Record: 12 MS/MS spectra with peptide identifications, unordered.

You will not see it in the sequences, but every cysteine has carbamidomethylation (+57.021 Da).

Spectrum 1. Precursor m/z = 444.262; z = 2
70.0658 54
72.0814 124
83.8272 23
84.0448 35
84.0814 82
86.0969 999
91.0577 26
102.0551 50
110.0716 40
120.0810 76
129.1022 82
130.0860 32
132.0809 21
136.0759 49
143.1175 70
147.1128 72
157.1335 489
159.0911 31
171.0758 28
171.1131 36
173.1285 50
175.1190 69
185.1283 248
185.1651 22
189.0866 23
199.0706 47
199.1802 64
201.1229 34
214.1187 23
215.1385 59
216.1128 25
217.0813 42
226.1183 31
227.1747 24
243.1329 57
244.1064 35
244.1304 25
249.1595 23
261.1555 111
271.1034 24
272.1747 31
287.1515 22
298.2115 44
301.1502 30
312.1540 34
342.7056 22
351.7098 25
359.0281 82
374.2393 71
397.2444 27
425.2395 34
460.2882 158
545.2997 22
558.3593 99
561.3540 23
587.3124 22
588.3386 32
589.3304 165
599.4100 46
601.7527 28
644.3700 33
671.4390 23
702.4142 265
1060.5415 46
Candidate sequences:
1. ESLLALNK - confident, 99%
Peak assignments:
imm E-H2O 84.04
imm K-NH3 84.08
imm L/I 86.10
a(1)+ 102.06
y(1)-H2O+ 129.10
y(1)-NH3+ 130.09
y(1)+ 147.11
a(2)+ 189.09
b(2)-H2O+ 199.07
b(2)+ 217.08
y(2)-NH3+ 244.13
y(2)+ 261.16
int LLA 298.21
b(3)-H2O+ 312.15
y(3)+ 374.24
b(4)-H2O+ 425.24
y(5)+ 558.36
y(6)+ 671.44

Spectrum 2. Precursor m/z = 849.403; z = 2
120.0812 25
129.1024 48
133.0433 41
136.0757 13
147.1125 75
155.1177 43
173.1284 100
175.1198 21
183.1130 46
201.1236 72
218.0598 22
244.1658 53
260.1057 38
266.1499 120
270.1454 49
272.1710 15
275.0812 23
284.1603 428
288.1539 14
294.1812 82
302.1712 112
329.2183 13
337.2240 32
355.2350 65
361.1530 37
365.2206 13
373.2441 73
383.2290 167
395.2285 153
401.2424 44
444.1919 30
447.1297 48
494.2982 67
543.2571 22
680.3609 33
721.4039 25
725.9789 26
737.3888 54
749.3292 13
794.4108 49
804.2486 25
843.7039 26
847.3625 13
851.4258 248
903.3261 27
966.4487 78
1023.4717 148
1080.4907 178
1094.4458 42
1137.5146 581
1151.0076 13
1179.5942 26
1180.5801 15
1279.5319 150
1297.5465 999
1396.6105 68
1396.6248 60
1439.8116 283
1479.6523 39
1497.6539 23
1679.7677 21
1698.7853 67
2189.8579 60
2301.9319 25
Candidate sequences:
1. LSTVCGGGDGGGGEVTFK - probable, 90%
Peak assignments:
imm F 120.08
y(1)-H2O+ 129.10
imm C(cam) 133.04
y(1)+ 147.11
a(2)+ 173.13
b(2)-H2O+ 183.11
b(2)+ 201.12
int CG 218.06
int VC 260.11
int STV-H2O 270.15
int CGG 275.08
b(3)-H2O+ 284.16
int STV 288.15
y(2)+ 294.18
b(3)+ 302.17
int TVC 361.15
a(4)+ 373.24
b(4)-H2O+ 383.23
y(3)+ 395.23
b(4)+ 401.24
y(4)+ 494.30
b(5)-H2O+ 543.26
y(6)+ 680.36
y(7)+ 737.39
y(16)++ 749.33
y(8)+ 794.41
b(9)+ 847.36
y(9)+ 851.43
y(10)+ 966.45
y(11)+ 1023.47
y(12)+ 1080.49
y(13)+ 1137.51
y(14)-H2O+ 1279.53
y(14)+ 1297.55
y(15)+ 1396.61
y(16)-H2O+ 1479.65
y(16)+ 1497.65

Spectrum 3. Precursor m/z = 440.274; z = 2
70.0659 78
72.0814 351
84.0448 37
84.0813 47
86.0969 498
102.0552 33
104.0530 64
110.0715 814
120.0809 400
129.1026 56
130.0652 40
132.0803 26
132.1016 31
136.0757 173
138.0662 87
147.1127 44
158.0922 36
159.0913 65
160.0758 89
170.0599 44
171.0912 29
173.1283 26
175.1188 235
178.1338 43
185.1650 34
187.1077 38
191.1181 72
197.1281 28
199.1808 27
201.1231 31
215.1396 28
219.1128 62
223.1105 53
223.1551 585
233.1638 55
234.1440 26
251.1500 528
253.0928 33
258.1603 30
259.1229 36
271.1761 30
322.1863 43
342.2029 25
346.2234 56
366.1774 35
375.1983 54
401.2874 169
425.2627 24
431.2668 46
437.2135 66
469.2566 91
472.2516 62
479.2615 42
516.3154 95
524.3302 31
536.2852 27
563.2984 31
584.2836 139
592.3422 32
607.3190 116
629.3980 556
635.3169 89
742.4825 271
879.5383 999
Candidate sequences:
1. HLLDLIR - confident, 98%
Peak assignments:
imm L/I 86.10
imm H 110.07
y(1)-NH3+ 158.09
y(1)+ 175.12
a(2)+ 223.16
b(2)+ 251.15
y(2)-NH3+ 271.18
int LLD 342.20
b(3)-H2O+ 346.22
y(3)+ 401.29
precursor-H2O++ 431.27
b(4)+ 479.26
y(4)+ 516.32
b(5)+ 592.34
y(5)+ 629.40
y(6)+ 742.48
precursor+ 879.54

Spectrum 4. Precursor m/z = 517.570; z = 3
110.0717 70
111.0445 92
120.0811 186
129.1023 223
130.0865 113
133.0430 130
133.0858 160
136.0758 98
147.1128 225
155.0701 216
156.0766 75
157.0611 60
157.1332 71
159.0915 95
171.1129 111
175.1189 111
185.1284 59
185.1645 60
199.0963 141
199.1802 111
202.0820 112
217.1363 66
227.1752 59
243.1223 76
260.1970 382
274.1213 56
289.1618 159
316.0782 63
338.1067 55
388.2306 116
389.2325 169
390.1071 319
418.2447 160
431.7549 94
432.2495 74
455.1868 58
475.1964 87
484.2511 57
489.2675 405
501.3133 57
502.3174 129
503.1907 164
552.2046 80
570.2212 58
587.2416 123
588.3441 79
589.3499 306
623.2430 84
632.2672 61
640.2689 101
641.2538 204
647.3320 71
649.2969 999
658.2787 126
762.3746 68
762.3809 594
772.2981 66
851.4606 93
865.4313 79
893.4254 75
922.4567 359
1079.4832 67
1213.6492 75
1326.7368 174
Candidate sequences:
1. SNGGGVDAMLCGGDIK - confident, 99%
Peak assignments:
y(1)-H2O+ 129.10
y(1)-NH3+ 130.09
imm C(cam) 133.04
y(1)+ 147.11
b(2)+ 202.08
y(2)+ 260.20
int LC 274.12
int CGGD 390.11
y(4)+ 432.25
b(6)-NH3+ 455.19
y(5)+ 489.27
b(7)-NH3+ 570.22
b(7)+ 587.24
y(6)-NH3+ 632.27
b(8)-H2O+ 640.27
b(8)-NH3+ 641.25
y(6)+ 649.30
b(8)+ 658.28
y(7)+ 762.38
b(9)-NH3+ 772.30
y(8)+ 893.43
y(10)+ 1079.48

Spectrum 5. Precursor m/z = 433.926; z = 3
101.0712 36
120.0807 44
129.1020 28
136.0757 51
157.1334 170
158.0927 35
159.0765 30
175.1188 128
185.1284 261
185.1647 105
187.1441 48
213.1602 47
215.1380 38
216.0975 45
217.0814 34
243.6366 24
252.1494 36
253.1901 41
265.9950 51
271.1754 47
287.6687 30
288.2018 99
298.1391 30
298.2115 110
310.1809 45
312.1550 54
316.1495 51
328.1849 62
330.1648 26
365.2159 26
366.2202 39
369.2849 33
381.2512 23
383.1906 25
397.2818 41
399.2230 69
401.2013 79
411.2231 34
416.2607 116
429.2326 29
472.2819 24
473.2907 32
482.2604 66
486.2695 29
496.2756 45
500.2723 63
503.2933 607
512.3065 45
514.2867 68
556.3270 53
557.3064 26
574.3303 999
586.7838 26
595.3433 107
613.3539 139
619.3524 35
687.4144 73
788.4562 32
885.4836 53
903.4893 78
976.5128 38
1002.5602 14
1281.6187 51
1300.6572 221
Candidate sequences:
1. IALVDTLASQIR - confident, 99%
Peak assignments:
imm Q 101.07
a(2)+ 157.13
y(1)-NH3+ 158.09
int AS 159.08
y(1)+ 175.12
b(2)+ 185.13
int LV-CO 185.16
int TL-CO 187.14
int LV 213.16
int TL 215.14
int SQ 216.10
int DT 217.08
y(4)-NH3++ 243.64
y(4)++ 252.15
y(2)-NH3+ 271.18
y(5)++ 287.67
y(2)+ 288.20
int VDT-H2O 298.14
b(3)+ 298.21
int DTL-H2O 312.16
int VDT 316.15
int LVD 328.18
int DTL 330.16
a(4)+ 369.28
b(4)+ 397.28
int ALVD 399.22
int DTLA 401.20
y(3)+ 416.26
int LVDT 429.23
y(4)-NH3+ 486.27
y(4)+ 503.29
b(5)+ 512.31
y(5)-NH3+ 557.31
y(5)+ 574.33
b(6)-H2O+ 595.34
b(6)+ 613.35
y(6)+ 687.41
y(7)+ 788.46
y(8)-H2O+ 885.48
y(8)+ 903.49
y(9)+ 1002.56

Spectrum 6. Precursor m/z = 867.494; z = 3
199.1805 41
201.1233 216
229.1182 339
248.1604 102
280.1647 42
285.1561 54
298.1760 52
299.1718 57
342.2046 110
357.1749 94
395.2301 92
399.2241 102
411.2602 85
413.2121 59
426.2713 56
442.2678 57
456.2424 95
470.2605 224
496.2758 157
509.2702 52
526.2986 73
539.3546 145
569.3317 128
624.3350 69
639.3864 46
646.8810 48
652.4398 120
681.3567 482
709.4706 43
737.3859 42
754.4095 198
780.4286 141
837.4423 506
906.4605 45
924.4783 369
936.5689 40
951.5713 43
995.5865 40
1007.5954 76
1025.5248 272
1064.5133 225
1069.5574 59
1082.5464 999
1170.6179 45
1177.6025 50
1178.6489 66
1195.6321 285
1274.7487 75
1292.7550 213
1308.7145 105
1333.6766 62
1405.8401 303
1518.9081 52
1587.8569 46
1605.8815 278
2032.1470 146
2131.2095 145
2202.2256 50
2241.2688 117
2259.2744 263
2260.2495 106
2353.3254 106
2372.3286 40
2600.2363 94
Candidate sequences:
1. DLIGAVNAIKPTVLIGTSGVGQTFTK - confident, 99%
Peak assignments:
a(2)+ 201.12
b(2)+ 229.12
y(2)+ 248.16
int PTV-H2O 280.16
int AVN 285.16
int PTV 298.18
int NAI 299.17
b(3)+ 342.20
y(3)+ 395.23
b(4)+ 399.22
int PTVL 411.26
int KPTV 426.27
a(5)+ 442.27
b(5)+ 470.26
y(4)+ 496.28
b(6)+ 569.33
y(5)+ 624.34
b(13)++ 646.88
y(6)+ 681.36
b(8)-NH3+ 737.39
b(8)+ 754.41
y(7)+ 780.43
y(8)+ 837.44
y(9)-H2O+ 906.46
y(9)+ 924.48
b(10)+ 995.59
y(10)+ 1025.52
y(11)+ 1082.55
y(12)+ 1195.63
b(13)-H2O+ 1274.75
b(13)+ 1292.76
y(13)+ 1308.71
b(14)+ 1405.84
y(16)+ 1605.88
y(20)+ 2032.15
y(21)+ 2131.21
y(23)-H2O+ 2241.27
y(23)+ 2259.27
b(24)+ 2353.33

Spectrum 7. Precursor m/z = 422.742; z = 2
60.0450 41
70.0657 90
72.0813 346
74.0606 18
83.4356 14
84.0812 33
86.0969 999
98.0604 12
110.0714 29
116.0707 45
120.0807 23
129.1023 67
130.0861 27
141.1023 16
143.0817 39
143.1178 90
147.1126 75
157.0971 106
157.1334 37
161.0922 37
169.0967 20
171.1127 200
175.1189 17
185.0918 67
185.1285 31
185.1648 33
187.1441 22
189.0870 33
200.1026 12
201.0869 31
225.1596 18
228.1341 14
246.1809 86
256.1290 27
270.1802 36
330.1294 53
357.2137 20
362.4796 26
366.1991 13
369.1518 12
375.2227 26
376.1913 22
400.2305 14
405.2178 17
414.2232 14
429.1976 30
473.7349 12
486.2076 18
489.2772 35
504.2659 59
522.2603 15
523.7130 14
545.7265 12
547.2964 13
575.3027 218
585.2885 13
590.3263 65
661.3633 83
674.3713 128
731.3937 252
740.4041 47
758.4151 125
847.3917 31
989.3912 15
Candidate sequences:
1. LGVAEEVK - confident, 99%
Peak assignments:
imm V 72.08
imm K-NH3 84.08
imm L/I 86.10
y(1)-H2O+ 129.10
y(1)-NH3+ 130.09
a(2)+ 143.12
y(1)+ 147.11
int GV 157.10
b(2)+ 171.11
int AE 201.09
int GVA 228.13
y(2)+ 246.18
b(3)+ 270.18
int AEE 330.13
y(3)-H2O+ 357.21
y(7)++ 366.20
y(3)+ 375.22
int VAEE 429.20
y(4)+ 504.27
y(5)+ 575.30
y(6)+ 674.37
y(7)+ 731.39

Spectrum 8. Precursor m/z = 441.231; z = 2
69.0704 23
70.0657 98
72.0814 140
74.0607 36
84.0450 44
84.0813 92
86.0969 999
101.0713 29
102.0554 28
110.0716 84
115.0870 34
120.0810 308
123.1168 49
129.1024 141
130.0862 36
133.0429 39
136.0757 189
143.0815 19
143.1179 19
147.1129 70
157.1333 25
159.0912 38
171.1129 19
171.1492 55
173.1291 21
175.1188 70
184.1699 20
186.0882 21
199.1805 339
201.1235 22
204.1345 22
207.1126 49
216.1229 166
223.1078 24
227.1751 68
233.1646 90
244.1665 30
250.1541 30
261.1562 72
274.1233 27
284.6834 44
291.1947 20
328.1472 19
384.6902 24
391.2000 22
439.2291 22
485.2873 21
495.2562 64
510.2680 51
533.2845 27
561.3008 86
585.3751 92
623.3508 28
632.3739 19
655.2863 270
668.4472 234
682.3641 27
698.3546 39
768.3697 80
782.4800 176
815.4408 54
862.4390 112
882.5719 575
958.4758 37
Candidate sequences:
1. ILCSFGGK - confident, 98%
Peak assignments:
imm K-NH3 84.08
imm L/I 86.10
imm F 120.08
y(1)-H2O+ 129.10
y(1)-NH3+ 130.09
imm C(cam) 133.04
y(1)+ 147.11
a(2)+ 199.18
y(2)+ 204.13
b(2)+ 227.18
y(3)+ 261.16
int LC 274.12
y(6)++ 328.15
y(7)++ 384.69
y(4)-NH3+ 391.20
y(5)+ 495.26
y(6)+ 655.29
y(7)+ 768.37

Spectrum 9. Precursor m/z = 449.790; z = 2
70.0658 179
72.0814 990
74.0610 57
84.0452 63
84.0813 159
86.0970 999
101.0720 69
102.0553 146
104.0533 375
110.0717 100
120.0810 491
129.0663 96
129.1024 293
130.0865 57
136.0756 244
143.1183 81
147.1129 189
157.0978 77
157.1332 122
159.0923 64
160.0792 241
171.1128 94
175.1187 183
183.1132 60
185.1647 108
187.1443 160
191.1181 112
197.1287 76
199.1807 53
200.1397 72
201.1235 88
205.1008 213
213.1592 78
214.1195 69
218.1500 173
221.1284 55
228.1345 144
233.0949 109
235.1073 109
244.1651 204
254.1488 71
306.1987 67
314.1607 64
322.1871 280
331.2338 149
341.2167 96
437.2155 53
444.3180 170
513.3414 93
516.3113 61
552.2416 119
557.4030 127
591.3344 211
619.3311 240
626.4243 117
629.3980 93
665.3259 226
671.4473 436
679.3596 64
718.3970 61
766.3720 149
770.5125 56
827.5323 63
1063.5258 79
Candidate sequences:
1. AGVNLLLAK - confident, 99%
Peak assignments:
imm V 72.08
imm K-NH3 84.08
imm L/I 86.10
a(2)+ 101.07
b(2)+ 129.07
y(1)-H2O+ 129.10
y(1)-NH3+ 130.09
y(1)+ 147.11
a(3)+ 200.14
y(2)-NH3+ 201.12
y(2)+ 218.15
b(3)+ 228.13
y(3)+ 331.23
int NLL 341.22
y(4)+ 444.32
y(5)+ 557.40
y(6)+ 671.45
y(7)+ 770.51
y(8)+ 827.53

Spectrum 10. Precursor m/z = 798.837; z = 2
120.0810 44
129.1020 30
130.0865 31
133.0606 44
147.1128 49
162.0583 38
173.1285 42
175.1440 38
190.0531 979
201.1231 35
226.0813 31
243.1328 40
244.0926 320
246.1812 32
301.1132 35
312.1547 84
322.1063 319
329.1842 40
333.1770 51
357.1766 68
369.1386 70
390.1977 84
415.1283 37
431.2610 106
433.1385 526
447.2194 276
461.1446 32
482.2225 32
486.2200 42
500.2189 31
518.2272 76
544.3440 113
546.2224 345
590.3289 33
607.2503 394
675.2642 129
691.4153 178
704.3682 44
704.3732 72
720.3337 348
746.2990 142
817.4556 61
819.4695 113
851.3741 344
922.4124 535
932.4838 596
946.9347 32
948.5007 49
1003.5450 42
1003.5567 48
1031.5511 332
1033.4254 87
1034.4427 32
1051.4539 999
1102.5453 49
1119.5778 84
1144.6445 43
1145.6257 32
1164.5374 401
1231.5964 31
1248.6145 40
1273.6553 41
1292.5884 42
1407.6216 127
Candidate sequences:
1. (+42.01)-M(+15.99)DQIEAMLCGGGEK - confident, 99%
Peak assignments:
y(1)-H2O+ 129.10
y(1)-NH3+ 130.09
y(1)+ 147.11
a(1)+ 162.06
b(1)+ 190.05
int IE 243.13
int DQ 244.09
int GGGE 301.11
y(3)+ 333.18
int DQI 357.18
b(3)-CH4SO+ 369.14
y(4)+ 390.20
b(3)-H2O+ 415.13
b(3)+ 433.14
y(5)+ 447.22
b(4)-CH4SO+ 482.22
int DQIE 486.22
a(4)+ 518.23
b(4)+ 546.22
y(6)+ 607.25
b(5)+ 675.26
y(7)+ 720.33
b(6)+ 746.30
y(8)+ 851.37
y(9)+ 922.41
y(10)+ 1051.45
y(11)+ 1164.54
y(12)+ 1292.59
y(13)+ 1407.62

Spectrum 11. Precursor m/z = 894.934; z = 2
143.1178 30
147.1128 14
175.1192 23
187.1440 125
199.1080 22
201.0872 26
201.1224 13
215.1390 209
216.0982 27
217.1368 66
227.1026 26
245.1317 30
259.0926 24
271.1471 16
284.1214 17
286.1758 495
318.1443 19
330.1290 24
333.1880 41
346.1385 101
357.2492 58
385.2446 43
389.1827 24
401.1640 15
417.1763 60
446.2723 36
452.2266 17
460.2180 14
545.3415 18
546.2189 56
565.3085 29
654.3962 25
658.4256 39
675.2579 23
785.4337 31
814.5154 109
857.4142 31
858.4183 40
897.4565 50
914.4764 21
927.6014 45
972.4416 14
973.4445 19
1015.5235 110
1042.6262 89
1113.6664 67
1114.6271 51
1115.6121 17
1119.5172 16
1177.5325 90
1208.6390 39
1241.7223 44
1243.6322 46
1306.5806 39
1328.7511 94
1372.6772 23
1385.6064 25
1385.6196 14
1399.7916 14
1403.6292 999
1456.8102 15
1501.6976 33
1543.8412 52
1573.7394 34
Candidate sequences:
1. (-17.03)-QYAAEEVTEMSGHLLK - probable, 90%
Peak assignments:
y(1)+ 147.11
a(3)+ 318.14
b(3)+ 346.14
a(4)+ 389.18
b(4)+ 417.18
b(5)+ 546.22
y(6)+ 654.40
b(6)+ 675.26
y(7)+ 785.43
y(8)-NH3+ 897.46
y(8)+ 914.48
y(9)+ 1015.52
y(11)+ 1243.63
y(12)+ 1372.68

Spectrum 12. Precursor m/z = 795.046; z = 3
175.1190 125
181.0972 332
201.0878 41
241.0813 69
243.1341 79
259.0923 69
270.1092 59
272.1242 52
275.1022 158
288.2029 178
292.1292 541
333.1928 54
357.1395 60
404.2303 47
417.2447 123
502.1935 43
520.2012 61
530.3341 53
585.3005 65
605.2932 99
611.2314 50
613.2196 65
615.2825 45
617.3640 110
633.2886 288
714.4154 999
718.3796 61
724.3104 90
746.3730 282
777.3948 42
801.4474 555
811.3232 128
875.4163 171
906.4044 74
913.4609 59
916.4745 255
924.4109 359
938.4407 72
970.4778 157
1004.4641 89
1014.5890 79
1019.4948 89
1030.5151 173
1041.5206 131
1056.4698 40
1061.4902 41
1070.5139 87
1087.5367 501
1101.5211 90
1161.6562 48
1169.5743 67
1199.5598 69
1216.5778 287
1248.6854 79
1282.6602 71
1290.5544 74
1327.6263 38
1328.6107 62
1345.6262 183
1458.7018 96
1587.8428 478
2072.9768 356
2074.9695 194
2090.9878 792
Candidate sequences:
1. YQPDGSYLIEEGNDSPSLELR with an M+1 precursor - probable, 90%
Peak assignments:
y(1)+ 175.12
int EE-H2O 241.08
int IE 243.13
int EE 259.09
int PDG 270.11
int SPS 272.12
b(2)-NH3+ 275.10
y(2)+ 288.20
b(2)+ 292.13
int PDGS 357.14
y(3)+ 417.24
int PDGSY 520.20
y(4)+ 530.33
y(5)+ 617.36
int PDGSYL 633.29
y(6)+ 714.42
y(14)-H2O++ 777.39
y(7)+ 801.45
b(7)+ 811.32
b(8)-H2O+ 906.40
y(8)+ 916.47
b(8)+ 924.41
y(9)+ 1030.52
y(10)-NH3+ 1070.51
y(10)+ 1087.54
y(20)-NH3++ 1101.52
y(11)-NH3+ 1199.56
y(11)+ 1216.58
y(12)+ 1345.63
y(13)+ 1458.70
y(19)-H2O+ 2072.98
y(19)+ 2090.99

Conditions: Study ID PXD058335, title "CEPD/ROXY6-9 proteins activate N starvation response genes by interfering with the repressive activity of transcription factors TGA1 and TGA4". Sample from Arabidopsis thaliana. The protease here was trypsin. MS used: Q Exactive HF. Fragment peaks have been charge-reduced to 1+ wherever their charge could be determined.